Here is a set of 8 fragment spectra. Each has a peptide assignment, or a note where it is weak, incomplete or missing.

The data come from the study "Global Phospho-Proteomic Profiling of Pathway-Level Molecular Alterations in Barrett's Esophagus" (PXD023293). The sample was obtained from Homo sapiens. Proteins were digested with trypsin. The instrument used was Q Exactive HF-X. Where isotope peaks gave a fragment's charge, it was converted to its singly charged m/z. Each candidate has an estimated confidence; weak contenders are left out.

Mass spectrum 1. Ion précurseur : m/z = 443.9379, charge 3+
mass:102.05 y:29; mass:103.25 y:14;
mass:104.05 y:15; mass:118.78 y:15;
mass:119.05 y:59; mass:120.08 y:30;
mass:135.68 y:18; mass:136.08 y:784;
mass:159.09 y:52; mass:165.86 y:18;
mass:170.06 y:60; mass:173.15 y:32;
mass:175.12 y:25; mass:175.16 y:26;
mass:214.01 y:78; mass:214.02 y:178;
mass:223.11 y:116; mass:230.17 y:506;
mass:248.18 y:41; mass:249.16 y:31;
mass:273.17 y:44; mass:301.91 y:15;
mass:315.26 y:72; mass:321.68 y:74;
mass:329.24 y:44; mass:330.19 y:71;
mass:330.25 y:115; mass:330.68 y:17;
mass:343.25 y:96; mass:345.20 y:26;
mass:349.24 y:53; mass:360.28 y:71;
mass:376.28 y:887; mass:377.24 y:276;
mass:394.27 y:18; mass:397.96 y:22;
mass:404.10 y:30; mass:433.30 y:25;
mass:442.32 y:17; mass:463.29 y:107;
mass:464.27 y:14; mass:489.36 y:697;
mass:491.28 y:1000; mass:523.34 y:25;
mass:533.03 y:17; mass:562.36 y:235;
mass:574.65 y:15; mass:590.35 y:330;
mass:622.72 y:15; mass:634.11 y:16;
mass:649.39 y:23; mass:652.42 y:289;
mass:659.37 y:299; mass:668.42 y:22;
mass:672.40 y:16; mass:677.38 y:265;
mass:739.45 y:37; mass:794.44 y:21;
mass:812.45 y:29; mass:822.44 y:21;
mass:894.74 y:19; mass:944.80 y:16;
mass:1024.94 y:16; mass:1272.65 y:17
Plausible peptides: {"[TMT6plex]-FNVSYLK[TMT6plex] as its M+1 isotope": "99%"}
Ion assignments: {"imm F": 120.08, "imm Y": 136.08, "whole tag": 230.17, "a1": 349.24, "y1": 376.28, "b1": 377.24, "a2": 463.29, "y2": 489.36, "b2": 491.28, "a3": 562.36, "b3": 590.35, "a4": 649.39, "y3": 652.42, "b4-H2O": 659.37, "b4": 677.38, "y4": 739.45, "b5-H2O": 822.44}

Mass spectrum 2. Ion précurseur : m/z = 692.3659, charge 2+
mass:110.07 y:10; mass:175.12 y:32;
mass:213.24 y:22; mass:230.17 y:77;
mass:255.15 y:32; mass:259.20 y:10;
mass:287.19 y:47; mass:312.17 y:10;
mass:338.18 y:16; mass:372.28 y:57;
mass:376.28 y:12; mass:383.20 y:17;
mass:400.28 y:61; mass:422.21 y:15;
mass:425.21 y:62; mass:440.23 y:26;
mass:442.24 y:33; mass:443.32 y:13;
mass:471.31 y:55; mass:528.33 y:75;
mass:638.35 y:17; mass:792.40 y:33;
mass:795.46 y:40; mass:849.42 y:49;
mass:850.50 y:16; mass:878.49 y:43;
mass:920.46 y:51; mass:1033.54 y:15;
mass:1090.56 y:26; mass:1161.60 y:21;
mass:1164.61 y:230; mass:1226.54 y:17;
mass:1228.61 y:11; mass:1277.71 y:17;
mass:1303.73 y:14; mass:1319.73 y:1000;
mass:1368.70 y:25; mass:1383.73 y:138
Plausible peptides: {"[TMT6plex]-GLAGPP[Oxidation]GM[Oxidation]P[Oxidation]GPR": "65%"}
Ion assignments: {"y1": 175.12, "whole tag": 230.17, "y2-NH3": 255.15, "a1": 259.20, "b1": 287.19, "y3-NH3": 312.17, "a2": 372.28, "b2": 400.28, "y4-NH3": 425.21, "y4": 442.24, "a3": 443.32, "b3": 471.31, "b4": 528.33, "y8-CH4SO": 792.40, "b7": 795.46, "y9-CH4SO": 849.42, "b8-CH4SO": 878.49, "y10-CH4SO": 920.46, "y11-CH4SO": 1033.54, "parent": 1383.73}

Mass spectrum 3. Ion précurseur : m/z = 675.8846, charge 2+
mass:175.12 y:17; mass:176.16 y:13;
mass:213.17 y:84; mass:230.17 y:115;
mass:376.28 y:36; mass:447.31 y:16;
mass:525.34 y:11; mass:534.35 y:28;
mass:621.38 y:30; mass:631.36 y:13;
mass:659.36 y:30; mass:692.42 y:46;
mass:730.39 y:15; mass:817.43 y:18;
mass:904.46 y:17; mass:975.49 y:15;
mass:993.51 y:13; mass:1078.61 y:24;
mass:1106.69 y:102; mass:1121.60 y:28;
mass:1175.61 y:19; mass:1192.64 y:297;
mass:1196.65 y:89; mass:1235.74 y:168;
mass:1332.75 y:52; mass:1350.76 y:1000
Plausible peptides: {"DEGK[TMT6plex]ASSAK[TMT6plex]": "99%"}
Ion assignments: {"whole tag": 230.17, "y1": 376.28, "y2": 447.31, "y6++": 525.34, "y3": 534.35, "y4": 621.38, "a4": 631.36, "b4": 659.36, "y5": 692.42, "b5": 730.39, "b6": 817.43, "b7": 904.46, "b8": 975.49, "y7": 1106.69, "y8": 1235.74, "parent": 1350.76}

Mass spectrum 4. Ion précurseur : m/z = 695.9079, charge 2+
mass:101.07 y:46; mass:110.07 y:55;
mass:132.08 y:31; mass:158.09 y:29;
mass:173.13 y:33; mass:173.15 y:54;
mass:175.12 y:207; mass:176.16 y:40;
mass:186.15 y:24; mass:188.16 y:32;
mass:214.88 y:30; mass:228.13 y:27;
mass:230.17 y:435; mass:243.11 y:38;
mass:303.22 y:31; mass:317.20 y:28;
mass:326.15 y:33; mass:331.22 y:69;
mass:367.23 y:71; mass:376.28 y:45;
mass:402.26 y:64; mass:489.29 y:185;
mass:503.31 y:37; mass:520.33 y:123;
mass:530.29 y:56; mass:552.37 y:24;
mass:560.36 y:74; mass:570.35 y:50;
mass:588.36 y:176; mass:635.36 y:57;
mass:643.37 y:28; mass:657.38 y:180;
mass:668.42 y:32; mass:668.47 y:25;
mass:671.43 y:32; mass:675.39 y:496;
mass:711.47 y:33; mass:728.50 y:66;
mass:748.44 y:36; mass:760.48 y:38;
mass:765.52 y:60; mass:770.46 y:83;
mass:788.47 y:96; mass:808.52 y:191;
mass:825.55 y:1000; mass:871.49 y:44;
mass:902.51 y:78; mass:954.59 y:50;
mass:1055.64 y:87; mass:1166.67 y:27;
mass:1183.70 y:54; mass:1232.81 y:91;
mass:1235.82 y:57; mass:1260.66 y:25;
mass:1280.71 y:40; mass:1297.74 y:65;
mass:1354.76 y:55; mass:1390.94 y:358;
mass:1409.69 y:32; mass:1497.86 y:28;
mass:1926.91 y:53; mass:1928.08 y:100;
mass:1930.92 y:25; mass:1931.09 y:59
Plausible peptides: {"[TMT6plex]-HYILN[Deamidated]GSK[TMT6plex]": "85%"}
Ion assignments: {"imm H": 110.07, "whole tag": 230.17, "b1": 367.23, "y1": 376.28, "y3-NH3": 503.31, "y3": 520.33, "b2": 530.29, "y4": 635.36, "b3": 643.37, "y5": 748.44, "b5": 871.49}

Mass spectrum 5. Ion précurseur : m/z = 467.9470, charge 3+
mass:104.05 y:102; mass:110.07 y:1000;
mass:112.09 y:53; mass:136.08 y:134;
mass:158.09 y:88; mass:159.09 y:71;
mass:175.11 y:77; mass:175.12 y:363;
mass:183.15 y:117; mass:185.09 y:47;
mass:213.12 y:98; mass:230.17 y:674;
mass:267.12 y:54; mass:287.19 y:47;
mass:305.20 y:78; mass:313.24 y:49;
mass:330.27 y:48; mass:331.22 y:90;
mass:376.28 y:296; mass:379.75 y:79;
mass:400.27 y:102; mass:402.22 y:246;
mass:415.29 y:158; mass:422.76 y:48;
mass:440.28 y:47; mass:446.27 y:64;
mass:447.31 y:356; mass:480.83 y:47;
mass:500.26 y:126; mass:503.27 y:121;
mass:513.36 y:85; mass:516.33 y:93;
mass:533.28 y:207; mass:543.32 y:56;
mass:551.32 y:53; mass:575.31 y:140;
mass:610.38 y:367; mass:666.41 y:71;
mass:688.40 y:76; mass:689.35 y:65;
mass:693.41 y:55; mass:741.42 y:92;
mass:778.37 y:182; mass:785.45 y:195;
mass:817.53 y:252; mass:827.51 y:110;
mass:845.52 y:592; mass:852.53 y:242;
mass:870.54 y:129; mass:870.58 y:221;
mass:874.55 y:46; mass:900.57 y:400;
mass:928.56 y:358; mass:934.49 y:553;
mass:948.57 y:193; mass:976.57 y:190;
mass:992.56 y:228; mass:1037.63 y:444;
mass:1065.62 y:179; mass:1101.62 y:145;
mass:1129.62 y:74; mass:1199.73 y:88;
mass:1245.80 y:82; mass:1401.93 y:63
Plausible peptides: {"TTGK[TMT6plex]PIEASIR": "90%"}
Ion assignments: {"imm R-NH3": 112.09, "y1-NH3": 158.09, "a2": 175.11, "y1": 175.12, "b2-H2O": 185.09, "whole tag": 230.17, "y4": 446.27, "y5": 575.31, "y6": 688.40, "y7": 785.45, "b6": 827.51, "y9": 1199.73}

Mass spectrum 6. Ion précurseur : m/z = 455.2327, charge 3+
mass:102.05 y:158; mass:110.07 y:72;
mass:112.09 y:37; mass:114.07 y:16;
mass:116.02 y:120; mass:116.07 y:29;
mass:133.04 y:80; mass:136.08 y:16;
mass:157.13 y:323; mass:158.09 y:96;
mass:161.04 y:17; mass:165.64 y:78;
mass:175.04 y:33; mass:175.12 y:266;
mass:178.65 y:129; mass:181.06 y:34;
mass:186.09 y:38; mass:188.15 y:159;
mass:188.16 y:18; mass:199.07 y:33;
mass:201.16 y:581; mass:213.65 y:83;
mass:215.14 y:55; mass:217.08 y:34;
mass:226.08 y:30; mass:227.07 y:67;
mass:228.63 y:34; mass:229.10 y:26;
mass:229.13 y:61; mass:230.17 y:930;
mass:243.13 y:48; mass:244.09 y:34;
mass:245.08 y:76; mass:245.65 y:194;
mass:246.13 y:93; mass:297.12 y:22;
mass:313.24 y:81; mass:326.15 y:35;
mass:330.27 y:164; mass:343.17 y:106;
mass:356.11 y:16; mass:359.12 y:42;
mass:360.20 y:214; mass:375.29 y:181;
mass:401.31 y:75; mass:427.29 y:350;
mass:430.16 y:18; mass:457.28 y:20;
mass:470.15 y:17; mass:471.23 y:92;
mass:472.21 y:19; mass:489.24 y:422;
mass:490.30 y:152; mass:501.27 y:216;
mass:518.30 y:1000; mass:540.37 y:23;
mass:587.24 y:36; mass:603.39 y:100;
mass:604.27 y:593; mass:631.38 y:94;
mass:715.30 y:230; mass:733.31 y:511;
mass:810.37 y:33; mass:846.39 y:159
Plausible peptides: {"K[TMT6plex]C[Carbamidomethyl]LEDENAR": "95%"}
Ion assignments: {"imm E": 102.05, "imm R-NH3": 112.09, "imm C(cam)": 133.04, "y1-NH3": 158.09, "y1": 175.12, "internal NA": 186.09, "internal LE-CO": 215.14, "internal ED-CO": 217.08, "internal EN-H2O": 226.08, "internal ED-H2O": 227.07, "y2-NH3": 229.13, "whole tag": 230.17, "internal LE": 243.13, "internal EN": 244.09, "internal ED": 245.08, "a1": 330.27, "y3-NH3": 343.17, "internal DEN": 359.12, "y3": 360.20, "internal DENA": 430.16, "y4-H2O": 471.23, "y4-NH3": 472.21, "y4": 489.24, "a2": 490.30, "b2-NH3": 501.27, "b2": 518.30, "y5-NH3": 587.24, "a3": 603.39, "y5": 604.27, "b3": 631.38, "y6-H2O": 715.30, "y6": 733.31, "y7": 846.39}

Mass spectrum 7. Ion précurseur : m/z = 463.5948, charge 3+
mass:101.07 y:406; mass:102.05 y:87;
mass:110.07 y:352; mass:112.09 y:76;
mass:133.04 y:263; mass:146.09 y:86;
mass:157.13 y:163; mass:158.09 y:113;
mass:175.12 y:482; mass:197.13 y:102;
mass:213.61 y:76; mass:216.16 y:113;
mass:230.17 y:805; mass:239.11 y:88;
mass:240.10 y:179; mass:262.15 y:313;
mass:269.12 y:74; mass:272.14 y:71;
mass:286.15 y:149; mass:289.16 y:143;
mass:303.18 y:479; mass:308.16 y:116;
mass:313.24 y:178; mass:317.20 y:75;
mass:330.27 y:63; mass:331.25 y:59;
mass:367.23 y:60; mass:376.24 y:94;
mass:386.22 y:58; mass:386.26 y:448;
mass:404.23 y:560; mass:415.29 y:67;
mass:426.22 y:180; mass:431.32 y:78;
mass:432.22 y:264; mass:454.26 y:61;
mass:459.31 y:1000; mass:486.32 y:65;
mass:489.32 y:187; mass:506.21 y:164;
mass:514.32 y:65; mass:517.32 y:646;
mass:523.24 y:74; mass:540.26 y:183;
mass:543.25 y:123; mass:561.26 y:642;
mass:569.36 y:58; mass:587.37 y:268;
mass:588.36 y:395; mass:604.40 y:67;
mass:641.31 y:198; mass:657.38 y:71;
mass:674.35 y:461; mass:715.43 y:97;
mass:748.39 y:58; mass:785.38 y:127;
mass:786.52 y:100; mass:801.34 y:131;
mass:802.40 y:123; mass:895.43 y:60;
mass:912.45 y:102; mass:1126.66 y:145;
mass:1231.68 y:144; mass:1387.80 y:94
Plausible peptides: {"TK[TMT6plex]QQIEEQR": "99%"}
Ion assignments: {"imm Q": 101.07, "imm E": 102.05, "imm R-NH3": 112.09, "y1-NH3": 158.09, "y1": 175.12, "whole tag": 230.17, "y2-NH3": 286.15, "y2": 303.18, "a2": 431.32, "y3": 432.22, "b2": 459.31, "y4-H2O": 543.25, "y4": 561.26, "b3-H2O": 569.36, "b3": 587.37, "y5": 674.35, "b4": 715.43, "y6-NH3": 785.38, "y6": 802.40, "y7-H2O": 912.45}

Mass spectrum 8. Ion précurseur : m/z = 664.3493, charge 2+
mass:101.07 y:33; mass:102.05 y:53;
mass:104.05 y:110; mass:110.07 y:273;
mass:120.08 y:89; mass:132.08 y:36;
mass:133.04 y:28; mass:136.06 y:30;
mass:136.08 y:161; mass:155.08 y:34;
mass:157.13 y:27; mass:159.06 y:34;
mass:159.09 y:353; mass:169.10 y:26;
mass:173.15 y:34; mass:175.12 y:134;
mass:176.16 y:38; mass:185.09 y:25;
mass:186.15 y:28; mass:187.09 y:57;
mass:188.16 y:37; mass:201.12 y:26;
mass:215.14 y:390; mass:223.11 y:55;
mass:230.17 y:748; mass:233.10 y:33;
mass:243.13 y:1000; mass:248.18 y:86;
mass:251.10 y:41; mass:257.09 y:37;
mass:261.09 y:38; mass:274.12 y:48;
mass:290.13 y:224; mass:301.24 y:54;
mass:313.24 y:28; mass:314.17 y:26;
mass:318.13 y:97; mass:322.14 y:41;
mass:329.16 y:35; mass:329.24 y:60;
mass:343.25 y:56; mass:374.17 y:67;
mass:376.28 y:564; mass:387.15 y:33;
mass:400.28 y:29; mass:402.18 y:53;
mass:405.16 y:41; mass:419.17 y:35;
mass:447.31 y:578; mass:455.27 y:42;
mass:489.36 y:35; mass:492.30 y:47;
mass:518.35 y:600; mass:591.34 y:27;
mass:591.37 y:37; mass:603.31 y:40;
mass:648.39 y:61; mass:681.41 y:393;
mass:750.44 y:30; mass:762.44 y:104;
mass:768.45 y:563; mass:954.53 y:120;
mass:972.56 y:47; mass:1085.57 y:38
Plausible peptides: {"IEMWSYAAK[TMT6plex]": "99%"}
Ion assignments: {"imm E": 102.05, "imm M": 104.05, "imm Y": 136.08, "imm W": 159.09, "a2": 215.14, "internal SY-CO": 223.11, "whole tag": 230.17, "internal EM-CO": 233.10, "b2": 243.13, "internal SY": 251.10, "internal EM": 261.09, "internal WS": 274.12, "internal MW-CO": 290.13, "internal MW": 318.13, "internal SYA": 322.14, "b3": 374.17, "y1": 376.28, "internal MWS-H2O": 387.15, "internal MWS": 405.16, "y2": 447.31, "y3": 518.35, "y4": 681.41, "y5-H2O": 750.44, "y5": 768.45, "y6": 954.53, "y7": 1085.57}